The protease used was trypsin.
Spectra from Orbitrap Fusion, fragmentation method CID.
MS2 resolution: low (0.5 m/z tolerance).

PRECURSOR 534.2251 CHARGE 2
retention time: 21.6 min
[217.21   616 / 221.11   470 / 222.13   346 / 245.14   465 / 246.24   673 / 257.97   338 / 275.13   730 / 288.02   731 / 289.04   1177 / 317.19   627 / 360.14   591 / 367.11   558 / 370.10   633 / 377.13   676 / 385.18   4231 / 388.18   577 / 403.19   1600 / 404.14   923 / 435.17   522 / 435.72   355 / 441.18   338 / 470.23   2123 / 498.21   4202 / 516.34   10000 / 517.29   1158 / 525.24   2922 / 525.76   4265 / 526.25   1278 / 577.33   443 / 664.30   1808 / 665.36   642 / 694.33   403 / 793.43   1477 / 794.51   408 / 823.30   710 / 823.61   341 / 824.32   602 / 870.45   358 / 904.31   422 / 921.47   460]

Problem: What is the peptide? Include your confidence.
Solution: {"C[Carbamidomethyl]NESMEAVK": 0.99}

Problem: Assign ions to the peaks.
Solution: y2 +VK at 246.24; y3 +A at 317.19; y5 +ME at 577.33; y5^2 at 289.04; y6 +S at 664.30; y7 +E at 793.43; b2 +C[Carbamidomethyl]N at 275.13; b3 +E at 404.14; b8 at 921.47; b8-NH3 at 904.31; prec-H2O^2 at 525.24; y6 iso1 at 665.36; y7 iso1 at 794.51